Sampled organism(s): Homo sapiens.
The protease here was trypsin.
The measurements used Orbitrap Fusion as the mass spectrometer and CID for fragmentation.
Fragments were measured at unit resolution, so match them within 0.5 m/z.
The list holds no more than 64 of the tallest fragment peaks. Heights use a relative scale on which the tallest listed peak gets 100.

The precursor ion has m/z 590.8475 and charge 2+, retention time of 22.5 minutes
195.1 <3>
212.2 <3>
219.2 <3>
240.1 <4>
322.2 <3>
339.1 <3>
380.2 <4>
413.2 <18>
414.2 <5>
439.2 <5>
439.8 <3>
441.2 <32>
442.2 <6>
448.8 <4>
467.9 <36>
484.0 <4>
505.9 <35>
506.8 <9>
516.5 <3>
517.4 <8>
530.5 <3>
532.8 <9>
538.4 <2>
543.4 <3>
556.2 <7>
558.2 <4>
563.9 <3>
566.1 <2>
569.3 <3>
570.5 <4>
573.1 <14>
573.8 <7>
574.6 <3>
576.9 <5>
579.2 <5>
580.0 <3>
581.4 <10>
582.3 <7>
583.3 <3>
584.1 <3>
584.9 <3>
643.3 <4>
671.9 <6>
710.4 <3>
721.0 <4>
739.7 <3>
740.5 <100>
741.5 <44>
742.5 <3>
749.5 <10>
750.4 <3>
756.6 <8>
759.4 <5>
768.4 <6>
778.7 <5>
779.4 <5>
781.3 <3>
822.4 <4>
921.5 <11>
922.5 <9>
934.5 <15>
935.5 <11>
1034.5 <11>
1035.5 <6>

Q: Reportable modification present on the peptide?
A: None.

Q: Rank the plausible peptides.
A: FVGHPGNLVIK
Confidence: almost certain
Alternative assignments: none close

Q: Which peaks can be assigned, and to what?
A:
219.2,a2
322.2,y6^2
413.2,a4
439.2,y8^2
441.2,b4
442.2,b4 iso1
467.9,y9^2
517.4,y10^2
538.4,b5
740.5,y7
741.5,y7 iso1
822.4,b8
921.5,b9
922.5,b9 iso1
934.5,y9
1034.5,b10
1035.5,b10 iso1

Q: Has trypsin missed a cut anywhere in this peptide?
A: Zero missed sites.

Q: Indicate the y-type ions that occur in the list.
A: y6, y7, y8, y9 and y10.

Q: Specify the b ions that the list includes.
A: b4, b5, b8, b9 and b10.